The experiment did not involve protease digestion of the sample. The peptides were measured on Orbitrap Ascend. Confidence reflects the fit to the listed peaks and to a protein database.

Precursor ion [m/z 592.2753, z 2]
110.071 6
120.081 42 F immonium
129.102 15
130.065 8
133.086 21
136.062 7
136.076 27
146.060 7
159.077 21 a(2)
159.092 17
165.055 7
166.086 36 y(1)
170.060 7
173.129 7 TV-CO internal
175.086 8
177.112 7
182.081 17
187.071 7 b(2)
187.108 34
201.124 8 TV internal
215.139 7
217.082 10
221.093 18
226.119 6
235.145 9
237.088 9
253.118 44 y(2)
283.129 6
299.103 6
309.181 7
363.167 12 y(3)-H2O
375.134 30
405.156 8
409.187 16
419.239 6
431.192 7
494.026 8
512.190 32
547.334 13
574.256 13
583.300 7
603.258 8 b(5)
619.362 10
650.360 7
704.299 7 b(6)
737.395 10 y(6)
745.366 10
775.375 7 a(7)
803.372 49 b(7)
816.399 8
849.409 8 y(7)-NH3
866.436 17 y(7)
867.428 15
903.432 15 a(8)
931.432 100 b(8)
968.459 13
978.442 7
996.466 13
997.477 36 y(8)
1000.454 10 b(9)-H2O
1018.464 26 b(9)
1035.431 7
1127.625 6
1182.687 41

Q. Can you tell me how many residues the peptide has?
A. Residue count: 10.

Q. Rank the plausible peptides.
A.
* DAMERTVQSF - 0.99

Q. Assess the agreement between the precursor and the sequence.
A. We calculate m/z 592.2742, so the error is +1.8 ppm.